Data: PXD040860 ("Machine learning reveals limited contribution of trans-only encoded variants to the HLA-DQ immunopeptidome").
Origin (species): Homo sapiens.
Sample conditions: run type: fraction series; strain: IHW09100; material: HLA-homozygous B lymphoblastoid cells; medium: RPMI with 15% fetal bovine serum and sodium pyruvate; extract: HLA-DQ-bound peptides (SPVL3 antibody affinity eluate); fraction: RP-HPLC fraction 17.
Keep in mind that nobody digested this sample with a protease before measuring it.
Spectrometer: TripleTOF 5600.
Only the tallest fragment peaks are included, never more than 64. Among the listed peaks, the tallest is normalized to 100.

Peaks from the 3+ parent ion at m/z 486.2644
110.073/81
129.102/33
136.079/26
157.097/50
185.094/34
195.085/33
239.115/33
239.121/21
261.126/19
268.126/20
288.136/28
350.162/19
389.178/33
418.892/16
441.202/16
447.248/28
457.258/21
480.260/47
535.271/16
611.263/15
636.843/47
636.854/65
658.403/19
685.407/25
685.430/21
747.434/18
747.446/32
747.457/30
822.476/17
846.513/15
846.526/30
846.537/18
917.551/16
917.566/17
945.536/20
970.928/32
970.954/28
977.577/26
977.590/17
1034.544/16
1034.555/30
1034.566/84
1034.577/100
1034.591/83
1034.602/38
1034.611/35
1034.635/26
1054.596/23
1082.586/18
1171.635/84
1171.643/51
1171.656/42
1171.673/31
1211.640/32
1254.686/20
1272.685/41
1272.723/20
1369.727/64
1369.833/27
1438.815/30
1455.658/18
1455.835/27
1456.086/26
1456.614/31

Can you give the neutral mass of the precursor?
1455.771 Da, which is the difference m/z − 1.00728 multiplied by 3.

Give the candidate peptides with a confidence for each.
SPTHGMVIRKPYA
Confidence: confident

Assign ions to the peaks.
747.446 y6, 846.526 y7, 977.577 y8, 1034.577 y9, 1171.643 y10, 1272.685 y11, 636.843 y11^2+, 1369.727 y12, 185.094 b2, 611.263 b6, 1254.686 y11-H2O, 268.126 b3-H2O, 157.097 a2, 480.260 prec-H2O^3+, 288.136 int GMV, 110.073 H immonium

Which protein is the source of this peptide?
CD226 antigen (CD226, Q15762), residues 64 to 76.

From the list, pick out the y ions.
y6, y7, y8, y9, y10, y11 and y12.